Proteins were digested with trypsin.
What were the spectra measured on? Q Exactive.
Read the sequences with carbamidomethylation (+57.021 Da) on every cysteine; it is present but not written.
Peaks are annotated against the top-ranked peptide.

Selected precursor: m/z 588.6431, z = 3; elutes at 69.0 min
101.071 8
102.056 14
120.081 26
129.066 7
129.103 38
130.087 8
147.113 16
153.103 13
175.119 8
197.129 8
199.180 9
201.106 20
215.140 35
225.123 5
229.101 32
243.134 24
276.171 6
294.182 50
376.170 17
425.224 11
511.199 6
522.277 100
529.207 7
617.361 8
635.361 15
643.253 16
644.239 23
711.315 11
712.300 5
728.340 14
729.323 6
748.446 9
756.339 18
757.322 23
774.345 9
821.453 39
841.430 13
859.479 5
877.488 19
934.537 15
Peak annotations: 101.071 a1, 102.056 imm(E), 120.081 imm(F), 129.103 y1-H2O, 130.087 y1-NH3, 147.113 y1, 201.106 int. PM-CO, 215.140 int. IE-CO, 225.123 int. IE-H2O, 229.101 int. PM, 243.134 int. IE, 276.171 y2-H2O, 294.182 y2, 376.170 int. PMF, 425.224 y3, 522.277 y4, 529.207 b4-NH3, 635.361 y5, 643.253 b5-H2O, 644.239 b5-NH3, 748.446 y6, 756.339 b6-H2O, 757.322 b6-NH3, 774.345 b6, 859.479 y7-H2O, 877.488 y7
Rank 1: QCKEDLIELLPMFK (confident)
Bond coverage: 8 of 13 | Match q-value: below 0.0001 | Neutral mass: 1762.907 Da | Residues whose order the peaks leave open: Q1-L6